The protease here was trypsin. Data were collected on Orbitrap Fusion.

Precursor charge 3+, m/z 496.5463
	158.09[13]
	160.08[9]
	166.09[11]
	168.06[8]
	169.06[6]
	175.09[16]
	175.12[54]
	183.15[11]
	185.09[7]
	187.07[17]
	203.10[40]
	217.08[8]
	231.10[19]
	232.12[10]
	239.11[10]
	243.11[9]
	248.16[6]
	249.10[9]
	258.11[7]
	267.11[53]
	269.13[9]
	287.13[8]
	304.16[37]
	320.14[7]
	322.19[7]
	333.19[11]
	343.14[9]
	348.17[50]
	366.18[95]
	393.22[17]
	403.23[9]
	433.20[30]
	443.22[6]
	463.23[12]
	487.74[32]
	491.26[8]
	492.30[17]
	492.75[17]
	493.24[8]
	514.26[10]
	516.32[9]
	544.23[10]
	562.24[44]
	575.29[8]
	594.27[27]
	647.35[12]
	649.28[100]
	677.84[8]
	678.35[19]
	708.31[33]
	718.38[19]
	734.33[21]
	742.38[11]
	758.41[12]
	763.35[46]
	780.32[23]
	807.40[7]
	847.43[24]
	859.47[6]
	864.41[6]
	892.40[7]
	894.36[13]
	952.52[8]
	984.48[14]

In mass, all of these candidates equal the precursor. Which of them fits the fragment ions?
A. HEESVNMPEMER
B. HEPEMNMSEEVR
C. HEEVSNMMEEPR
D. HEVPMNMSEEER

D fits best. How many b and y ions match? 3 for A, 3 for B, 2 for C and 13 for D.

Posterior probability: 0.99
Peak assignments: 175.12 = y_1+ +R | 304.16 = y_2+ +E | 433.20 = y_3+ +E | 562.24 = y_4+ +E | 649.28 = y_5+ +S | 780.32 = y_6+ +M | 894.36 = y_7+ +N | 267.11 = b_2+ +HE | 366.18 = b_3+ +V | 463.23 = b_4+ +P | 232.12 = b_4++ | 594.27 = b_5+ +M | 708.31 = b_6+ +N | 158.09 = y_1-NH3+ | 287.13 = y_2-NH3+ | 544.23 = y_4-H2O+ | 249.10 = b_2-H2O+ | 348.17 = b_3-H2O+ | 239.11 = a_2+ | 217.08 = int(SE) | 343.14 = int(PMN)
Likely also present: MADAIHEAGVQTSR, charge 3, m/z 495.91; its peaks: 491.26 = y_4+ | 647.35 = y_6+ | 718.38 = y_7+ | 847.43 = y_8+ | 984.48 = y_9+